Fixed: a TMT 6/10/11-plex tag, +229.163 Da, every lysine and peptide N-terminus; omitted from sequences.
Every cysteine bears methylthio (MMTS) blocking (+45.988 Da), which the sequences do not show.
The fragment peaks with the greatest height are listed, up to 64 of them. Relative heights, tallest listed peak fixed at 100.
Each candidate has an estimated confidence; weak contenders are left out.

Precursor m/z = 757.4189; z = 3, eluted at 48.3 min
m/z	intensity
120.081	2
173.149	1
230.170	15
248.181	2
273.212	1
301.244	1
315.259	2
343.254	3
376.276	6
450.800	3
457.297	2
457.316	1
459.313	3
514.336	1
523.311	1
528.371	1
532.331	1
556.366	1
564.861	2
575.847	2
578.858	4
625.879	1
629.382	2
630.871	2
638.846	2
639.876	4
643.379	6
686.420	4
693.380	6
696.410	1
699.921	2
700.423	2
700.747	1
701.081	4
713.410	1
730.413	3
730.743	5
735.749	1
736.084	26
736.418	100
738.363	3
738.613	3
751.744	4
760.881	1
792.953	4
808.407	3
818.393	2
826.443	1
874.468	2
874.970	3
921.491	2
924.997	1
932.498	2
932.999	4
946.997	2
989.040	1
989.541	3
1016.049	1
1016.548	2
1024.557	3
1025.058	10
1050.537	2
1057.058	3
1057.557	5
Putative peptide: LNVKNEELDAM(+31.99)M(+15.99)K
Chance of being right: 40%
Interpreted peaks:
m/z 376.276: y1
m/z 523.311: y2
m/z 343.254: b1
m/z 457.297: b2
m/z 556.366: b3
m/z 457.316: b4^2
m/z 514.336: b5^2
m/z 578.858: b6^2
m/z 643.379: b7^2
m/z 699.921: b8^2
m/z 792.953: b10^2
m/z 874.468: b11^2
m/z 459.313: y2-64
m/z 693.380: y4-64
m/z 808.407: y5-64
m/z 921.491: y6-64
m/z 1050.537: y7-64
m/z 315.259: a1
m/z 528.371: a3
m/z 736.084: precursor-64^3
m/z 751.744: precursor-17^3
m/z 230.170: tag ion
m/z 700.423: b8^2 M+1
m/z 874.970: b11^2 M+1

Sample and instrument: Organism(s): Mus musculus. Sample details: strain: C57BL/6J; material: quadriceps muscle; extract: TiO2 phosphopeptide enrichment (acetyl-lysine flow-through); sex: male; mixed groups: young, aged, aged + Corylin, pooled reference. Proteolysis was carried out with trypsin. Instrument for these spectra: Orbitrap Fusion Lumos.